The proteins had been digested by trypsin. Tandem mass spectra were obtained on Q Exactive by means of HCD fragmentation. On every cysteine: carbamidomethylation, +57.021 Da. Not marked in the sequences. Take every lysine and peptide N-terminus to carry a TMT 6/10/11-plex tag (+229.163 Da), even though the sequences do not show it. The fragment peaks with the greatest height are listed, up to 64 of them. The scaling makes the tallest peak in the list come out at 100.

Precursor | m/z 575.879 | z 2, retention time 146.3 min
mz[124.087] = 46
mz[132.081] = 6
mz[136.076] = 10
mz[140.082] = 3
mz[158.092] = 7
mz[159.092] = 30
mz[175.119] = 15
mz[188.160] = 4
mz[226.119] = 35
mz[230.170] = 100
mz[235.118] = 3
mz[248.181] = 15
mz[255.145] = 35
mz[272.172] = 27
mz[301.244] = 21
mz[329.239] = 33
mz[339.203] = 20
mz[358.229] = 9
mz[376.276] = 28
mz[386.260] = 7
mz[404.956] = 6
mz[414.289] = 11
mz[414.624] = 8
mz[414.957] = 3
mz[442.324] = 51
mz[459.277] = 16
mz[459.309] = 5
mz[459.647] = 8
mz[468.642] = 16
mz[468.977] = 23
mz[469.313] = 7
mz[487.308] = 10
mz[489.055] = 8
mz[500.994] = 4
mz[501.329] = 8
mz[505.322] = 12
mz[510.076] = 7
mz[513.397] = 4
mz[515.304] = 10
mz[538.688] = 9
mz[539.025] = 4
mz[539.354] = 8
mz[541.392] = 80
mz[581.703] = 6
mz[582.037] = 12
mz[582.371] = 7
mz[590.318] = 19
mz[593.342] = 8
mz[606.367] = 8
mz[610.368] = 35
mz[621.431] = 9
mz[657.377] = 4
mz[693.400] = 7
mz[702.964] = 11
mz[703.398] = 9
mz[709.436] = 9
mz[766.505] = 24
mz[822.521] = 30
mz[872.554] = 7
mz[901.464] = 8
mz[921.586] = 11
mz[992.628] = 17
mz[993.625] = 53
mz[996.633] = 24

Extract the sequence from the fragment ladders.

The precursor m/z of 575.879 at charge 2+ translates to a neutral mass of 1149.743 Da.

Reading the y ions from the C-terminus, with water plus a proton (19.018) as the start:
y1 175.119: +156.101 = R
y2 272.172: +97.053 = P
y 610.368: +338.196 = a gap, left open
y 709.436: +99.068 = V
y 822.521: +113.085 = L/I
MH+ - last y ion: 328.23 = V with the terminal +229.16

b ladder, read from the N-terminal end, beginning with a proton (1.007):
b1 329.239: +328.232 = V with the terminal +229.16
b2 442.324: +113.085 = L/I
b3 541.392: +99.068 = V
b5 766.505: +225.113 = a gap that could be P + Q
Gap between the last b ion and the whole peptide (MH+, less water): 366.24 = a gap, left open

b 766.505 plus y 272.172 differs from the neutral mass plus two protons by 113.08 = L/I

Reading, N- to C-terminus: VLV[225.113]LPR (unresolved stretches are given as masses). I and L are not distinguished.

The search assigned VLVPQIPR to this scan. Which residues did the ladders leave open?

- PQ: calculated 225.111, observed 225.113
Calculated mass 1149.744 Da; observed 1149.743 Da.

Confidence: 0.99
Peak identities: 158.09 is y1-NH3, 175.12 is y1, 230.17 is tag ion, 255.15 is y2-NH3, 272.17 is y2, 301.24 is a1, 329.24 is b1, 339.20 is internal PQI, 442.32 is b2, 513.40 is a3, 541.39 is b3, 593.34 is y5-NH3, 610.37 is y5, 709.44 is y6, 766.51 is b5, 822.52 is y7